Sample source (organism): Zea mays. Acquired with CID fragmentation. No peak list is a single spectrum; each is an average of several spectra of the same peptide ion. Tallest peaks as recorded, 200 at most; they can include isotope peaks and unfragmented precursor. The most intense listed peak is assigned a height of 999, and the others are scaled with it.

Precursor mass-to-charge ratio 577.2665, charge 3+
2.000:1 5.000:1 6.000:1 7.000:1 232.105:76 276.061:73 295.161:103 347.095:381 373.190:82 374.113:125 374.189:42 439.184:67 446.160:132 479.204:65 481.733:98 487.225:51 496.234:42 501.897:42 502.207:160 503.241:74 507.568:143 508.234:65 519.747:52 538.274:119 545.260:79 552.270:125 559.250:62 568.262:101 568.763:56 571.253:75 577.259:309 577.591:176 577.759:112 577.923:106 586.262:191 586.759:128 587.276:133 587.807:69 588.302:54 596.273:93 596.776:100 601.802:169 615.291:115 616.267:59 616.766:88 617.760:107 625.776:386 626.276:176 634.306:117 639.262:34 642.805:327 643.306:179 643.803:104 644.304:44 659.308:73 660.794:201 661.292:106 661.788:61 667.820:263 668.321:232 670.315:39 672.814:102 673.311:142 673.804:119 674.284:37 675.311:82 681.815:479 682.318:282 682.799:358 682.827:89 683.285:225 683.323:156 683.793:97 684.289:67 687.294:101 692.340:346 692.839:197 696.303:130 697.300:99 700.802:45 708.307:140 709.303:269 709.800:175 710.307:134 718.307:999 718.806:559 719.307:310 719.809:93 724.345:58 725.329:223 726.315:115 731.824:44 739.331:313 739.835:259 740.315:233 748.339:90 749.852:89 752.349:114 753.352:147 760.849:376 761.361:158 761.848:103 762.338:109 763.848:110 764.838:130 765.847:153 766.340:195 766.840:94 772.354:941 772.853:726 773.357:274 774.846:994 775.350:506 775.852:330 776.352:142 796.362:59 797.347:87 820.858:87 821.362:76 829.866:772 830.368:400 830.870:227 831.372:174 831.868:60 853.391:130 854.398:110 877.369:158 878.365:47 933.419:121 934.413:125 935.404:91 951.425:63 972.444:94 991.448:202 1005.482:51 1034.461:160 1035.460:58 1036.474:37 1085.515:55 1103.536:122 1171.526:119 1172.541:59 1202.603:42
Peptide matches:
1) ADC[Carbamidomethyl]VIHTHKEEDLY, near certain, 99%
Modified residues: carbamidomethylation on C3; Chemical formula: C74H112N20O26S; Monoisotopic mass: 1728.7777 Da; Intensity explained: 59%; Bonds covered: 12 of 13; Protein: Ferredoxin-6, chloroplastic (FDX6, P94044); Residues: 142-155
Ion assignments: 718.307 b12++, 774.846 b13++, 772.354 y12++, 829.866 y13++, 772.853 y12++ M+1, 718.806 b12++ M+1, 775.350 b13++ M+1, 830.368 y13++ M+1, 347.095 b3, 692.340 y11++, 775.852 b13++ M+2, 642.805 y10++, 719.307 b12++ M+2, 577.259 prec+++, 773.357 y12++ M+2, 709.303 b12-H2O++, 830.870 y13++ M+2, 660.794 b11++, 692.839 y11++ M+1, 766.340 b13-NH3++, 586.262 y9++, 643.306 y10++ M+1, 577.591 prec+++ M+1, 709.800 b12-H2O++ M+1, 831.372 y13++ M+3, 1034.461 y8, 502.207 KEED internal, 765.847 b13-H2O++, 776.352 b13++ M+3, 710.307 b12-H2O++ M+2, 587.276 b10-H2O++, 446.160 b4, 696.303 b6, 586.759 y9++ M+1, 934.413 b8, 374.113 EED internal, 933.419 y7, 1171.526 y9, 763.848 y12-NH3++, 577.923 prec+++ M+2, 661.292 b11++ M+1, 643.803 y10++ M+2, 295.161 y2, 596.776 b10++ M+1, 697.300 b6 M+1, 766.840 b13-NH3++ M+1, 596.273 b10++, 719.809 b12++ M+3, 935.404 b8 M+1, 820.858 y13-H2O++, 797.347 b7, 373.190 C[Carbamidomethyl]VI internal, 821.362 y13-H2O++ M+1, 571.253 prec-H2O+++, 276.061 DC[Carbamidomethyl] internal, 559.250 b5, 661.788 b11++ M+2, 1172.541 y9 M+1, 796.362 y6, 1035.460 y8 M+1, 644.304 y10++ M+3, 374.189 C[Carbamidomethyl]VI internal M+1, 1036.474 y8 M+2